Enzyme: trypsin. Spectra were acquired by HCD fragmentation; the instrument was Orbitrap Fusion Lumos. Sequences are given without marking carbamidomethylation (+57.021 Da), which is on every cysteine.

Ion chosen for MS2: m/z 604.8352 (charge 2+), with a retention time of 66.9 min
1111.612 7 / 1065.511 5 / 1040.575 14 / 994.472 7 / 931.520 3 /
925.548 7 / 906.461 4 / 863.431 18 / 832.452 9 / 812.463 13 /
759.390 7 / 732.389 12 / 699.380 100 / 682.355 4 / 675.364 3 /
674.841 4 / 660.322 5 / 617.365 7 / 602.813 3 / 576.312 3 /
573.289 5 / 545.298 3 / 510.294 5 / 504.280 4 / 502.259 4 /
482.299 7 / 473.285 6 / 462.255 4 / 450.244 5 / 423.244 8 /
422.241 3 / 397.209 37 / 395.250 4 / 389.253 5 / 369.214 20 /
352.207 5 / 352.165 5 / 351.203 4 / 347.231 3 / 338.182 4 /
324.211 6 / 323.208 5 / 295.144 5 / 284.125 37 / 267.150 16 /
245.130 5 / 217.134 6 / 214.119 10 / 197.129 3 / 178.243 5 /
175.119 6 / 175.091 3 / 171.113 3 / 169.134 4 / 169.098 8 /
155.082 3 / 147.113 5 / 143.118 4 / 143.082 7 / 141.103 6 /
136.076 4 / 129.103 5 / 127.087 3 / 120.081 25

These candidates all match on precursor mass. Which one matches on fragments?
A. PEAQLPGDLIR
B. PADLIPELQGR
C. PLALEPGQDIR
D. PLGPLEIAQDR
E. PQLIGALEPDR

B, that is, PADLIPELQGR.

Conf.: 0.99
Peak annotations:
699.380  y6
284.125  b3
397.209  b4
369.214  a4
1040.575  y9
812.463  y7
169.098  b2
1111.612  y10
482.299  a5
925.548  y8
175.119  y1
473.285  y4
141.103  a2
510.294  b5
682.355  y6-NH3